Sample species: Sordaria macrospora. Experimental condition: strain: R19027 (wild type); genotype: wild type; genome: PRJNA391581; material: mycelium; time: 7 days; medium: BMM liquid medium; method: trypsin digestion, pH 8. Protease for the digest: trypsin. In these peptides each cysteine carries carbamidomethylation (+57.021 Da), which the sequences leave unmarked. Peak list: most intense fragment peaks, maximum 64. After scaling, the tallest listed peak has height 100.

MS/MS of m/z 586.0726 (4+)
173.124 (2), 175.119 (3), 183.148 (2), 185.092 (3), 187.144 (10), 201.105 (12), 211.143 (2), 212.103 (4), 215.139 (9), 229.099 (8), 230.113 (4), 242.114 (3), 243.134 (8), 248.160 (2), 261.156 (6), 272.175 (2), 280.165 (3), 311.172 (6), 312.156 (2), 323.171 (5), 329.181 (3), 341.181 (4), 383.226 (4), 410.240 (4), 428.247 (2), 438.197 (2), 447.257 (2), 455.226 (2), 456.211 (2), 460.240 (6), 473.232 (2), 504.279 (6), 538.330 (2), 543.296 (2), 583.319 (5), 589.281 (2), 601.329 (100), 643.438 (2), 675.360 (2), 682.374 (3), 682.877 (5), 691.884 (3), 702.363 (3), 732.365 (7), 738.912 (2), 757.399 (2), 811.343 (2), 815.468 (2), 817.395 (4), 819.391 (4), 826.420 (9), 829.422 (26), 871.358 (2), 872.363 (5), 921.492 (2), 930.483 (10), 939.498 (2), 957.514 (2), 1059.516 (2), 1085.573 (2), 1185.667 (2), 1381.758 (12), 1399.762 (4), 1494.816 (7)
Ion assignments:
int PL-CO: 183.148
int PM-CO: 201.105
int PL: 211.143
b2-H2O: 212.103
int PM: 229.099
b2: 230.113
int PGS: 242.114
y2: 261.156
b3-H2O: 311.172
b3-NH3: 312.156
b3: 329.181
int PGSV: 341.181
b4-H2O: 410.240
b4: 428.247
y4: 447.257
int PGSVN: 455.226
y5: 504.279
b5-H2O: 538.330
b10-NH3++: 543.296
y6-H2O: 583.319
y6: 601.329
b13-NH3++: 691.884
y7: 732.365
y8: 829.422
b18-NH3++: 939.498
y18++: 957.514
b10-NH3: 1085.573
b13-H2O: 1381.758
b13: 1399.762
b14-H2O: 1494.816
Leading candidate: QTVVKPPHNTPLSLPMPGSVNK - 0.90
Molecular formula: C104H173N29O30S | Theoretical neutral mass: 2340.2624 Da | Mass error: -0.5 ppm | Bond coverage: 10 of 21 | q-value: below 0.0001 | Protein's organism: Sordaria macrospora | Measured neutral mass: 2340.261 Da | Residues the ladder does not order: Q1-T2, K5-S13, S19-V20, N21-K22